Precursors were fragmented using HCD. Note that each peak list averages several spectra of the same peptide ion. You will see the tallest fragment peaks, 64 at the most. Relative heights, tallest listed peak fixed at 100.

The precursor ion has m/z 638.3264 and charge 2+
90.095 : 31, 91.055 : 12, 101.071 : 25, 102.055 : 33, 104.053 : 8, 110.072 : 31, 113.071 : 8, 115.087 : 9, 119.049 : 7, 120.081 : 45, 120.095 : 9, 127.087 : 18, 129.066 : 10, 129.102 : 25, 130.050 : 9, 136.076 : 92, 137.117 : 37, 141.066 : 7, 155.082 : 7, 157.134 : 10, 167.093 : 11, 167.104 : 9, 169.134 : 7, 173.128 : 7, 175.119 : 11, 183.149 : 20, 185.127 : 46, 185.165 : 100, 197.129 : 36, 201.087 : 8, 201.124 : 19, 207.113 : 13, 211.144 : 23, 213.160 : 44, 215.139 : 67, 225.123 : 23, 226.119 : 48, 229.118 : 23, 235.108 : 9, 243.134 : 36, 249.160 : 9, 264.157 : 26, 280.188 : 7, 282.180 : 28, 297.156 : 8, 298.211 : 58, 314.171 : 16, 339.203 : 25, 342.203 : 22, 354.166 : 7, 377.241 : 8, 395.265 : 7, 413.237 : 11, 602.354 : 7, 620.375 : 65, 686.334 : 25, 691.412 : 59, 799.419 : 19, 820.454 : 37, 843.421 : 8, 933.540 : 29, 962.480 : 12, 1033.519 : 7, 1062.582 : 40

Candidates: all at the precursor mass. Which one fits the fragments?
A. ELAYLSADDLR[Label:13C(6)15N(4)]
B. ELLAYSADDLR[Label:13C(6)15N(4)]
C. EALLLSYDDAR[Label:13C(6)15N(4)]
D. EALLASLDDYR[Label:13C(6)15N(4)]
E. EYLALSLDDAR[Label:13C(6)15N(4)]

A
The counts of b and y ions that match are 9 for A, 6 for B, 4 for C, 4 for D and 3 for E.

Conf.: almost certain, 99%
Fragment matches: 185.13 y1+, 298.21 y2+, 413.24 y3+, 686.33 y6+, 799.42 y7+, 962.48 y8+, 1033.52 y9+, 243.13 b2+, 314.17 b3+, 225.12 b2-H2O+, 102.06 a1+, 215.14 a2+, 136.08 Imm-Y